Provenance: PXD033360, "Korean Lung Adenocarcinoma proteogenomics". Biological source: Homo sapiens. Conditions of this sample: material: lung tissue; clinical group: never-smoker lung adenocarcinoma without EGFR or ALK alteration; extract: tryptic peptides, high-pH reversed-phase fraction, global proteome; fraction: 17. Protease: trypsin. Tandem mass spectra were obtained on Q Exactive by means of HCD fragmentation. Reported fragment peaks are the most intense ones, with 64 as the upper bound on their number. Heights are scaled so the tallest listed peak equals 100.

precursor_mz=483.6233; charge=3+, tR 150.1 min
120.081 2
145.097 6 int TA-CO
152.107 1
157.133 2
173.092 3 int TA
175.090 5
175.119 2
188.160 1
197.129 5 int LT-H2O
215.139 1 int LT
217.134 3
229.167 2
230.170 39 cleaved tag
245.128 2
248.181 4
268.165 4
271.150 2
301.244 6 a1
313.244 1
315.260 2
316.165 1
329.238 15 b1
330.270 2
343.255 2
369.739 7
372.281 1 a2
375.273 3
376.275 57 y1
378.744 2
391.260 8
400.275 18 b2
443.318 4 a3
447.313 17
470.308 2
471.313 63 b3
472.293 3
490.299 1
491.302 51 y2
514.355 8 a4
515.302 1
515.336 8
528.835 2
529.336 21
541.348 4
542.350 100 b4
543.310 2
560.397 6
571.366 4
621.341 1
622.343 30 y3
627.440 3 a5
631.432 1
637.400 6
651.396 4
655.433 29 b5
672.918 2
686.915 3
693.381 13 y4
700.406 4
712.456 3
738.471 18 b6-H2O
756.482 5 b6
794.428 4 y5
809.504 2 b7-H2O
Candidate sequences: {"(tmt)-VAAALTAMDK(tmt)": 0.99}
Mods: a TMT 6/10/11-plex tag on the N-terminus and a TMT 6/10/11-plex tag on K10 | Precursor mass error: +0.4 ppm | Share of listed intensity explained: 75% | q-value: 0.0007 | Protein match: Thymidine phosphorylase (TYMP, P19971) | Residues: 266-275 | Organism: Homo sapiens | Neutral mass: 1447.848 Da